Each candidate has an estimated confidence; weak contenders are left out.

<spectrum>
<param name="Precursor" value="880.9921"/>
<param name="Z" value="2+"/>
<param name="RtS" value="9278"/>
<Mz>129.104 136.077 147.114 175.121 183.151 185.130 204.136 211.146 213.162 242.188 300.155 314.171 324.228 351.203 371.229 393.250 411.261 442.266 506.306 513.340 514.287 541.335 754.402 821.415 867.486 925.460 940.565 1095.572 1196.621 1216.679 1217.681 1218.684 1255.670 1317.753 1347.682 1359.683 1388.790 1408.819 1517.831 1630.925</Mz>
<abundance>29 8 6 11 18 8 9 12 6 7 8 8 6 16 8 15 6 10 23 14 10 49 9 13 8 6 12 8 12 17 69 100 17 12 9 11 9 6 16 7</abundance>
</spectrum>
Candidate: [Delta:H(2)C(2)]-RGLLLFVDEADAFLR (25%)
Measured neutral mass: 1759.970 Da
Assignments: y1 at 175.121, y4 at 506.306, y7 at 821.415, b8 at 940.565, b11 at 1255.670

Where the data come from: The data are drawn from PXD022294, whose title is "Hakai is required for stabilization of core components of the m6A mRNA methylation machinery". Sample: Drosophila melanogaster. Recorded for this sample: strain: S2R+; material: cells; silac mix: Hakai knockdown (heavy) vs lacZ control knockdown (light), forward. The enzyme used for digestion was trypsin. Peptides were fragmented with HCD and the spectra were recorded on Q Exactive Plus.